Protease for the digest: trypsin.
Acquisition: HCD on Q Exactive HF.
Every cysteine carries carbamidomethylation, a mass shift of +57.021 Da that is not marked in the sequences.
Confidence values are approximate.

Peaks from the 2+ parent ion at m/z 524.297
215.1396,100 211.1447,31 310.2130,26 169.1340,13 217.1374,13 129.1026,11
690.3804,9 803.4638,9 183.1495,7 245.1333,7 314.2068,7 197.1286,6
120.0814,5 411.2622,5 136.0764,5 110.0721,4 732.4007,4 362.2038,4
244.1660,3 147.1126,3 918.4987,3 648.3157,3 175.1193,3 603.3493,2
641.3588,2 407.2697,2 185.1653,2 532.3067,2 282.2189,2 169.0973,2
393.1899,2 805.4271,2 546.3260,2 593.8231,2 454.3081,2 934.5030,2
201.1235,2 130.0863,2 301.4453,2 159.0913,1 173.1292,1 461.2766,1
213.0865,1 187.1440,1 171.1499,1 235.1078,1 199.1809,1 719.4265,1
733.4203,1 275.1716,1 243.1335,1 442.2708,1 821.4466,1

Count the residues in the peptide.
Length: 11 residues.

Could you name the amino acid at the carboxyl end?
K = lysine.

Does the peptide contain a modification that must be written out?
No modifications to list.

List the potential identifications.
* LMLSAAVSAGK (99%)

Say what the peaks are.
y1-H2O (129.1026), y1-NH3 (130.0863), y1 (147.1126), a2 (217.1374), b2 (245.1333), y3 (275.1716), y4 (362.2038), y5 (461.2766), y6 (532.3067), y7 (603.3493), y8 (690.3804), y9 (803.4638), y10 (934.5030)

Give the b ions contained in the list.
b2.

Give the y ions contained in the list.
y1, y3, y4, y5, y6, y7, y8, y9 and y10.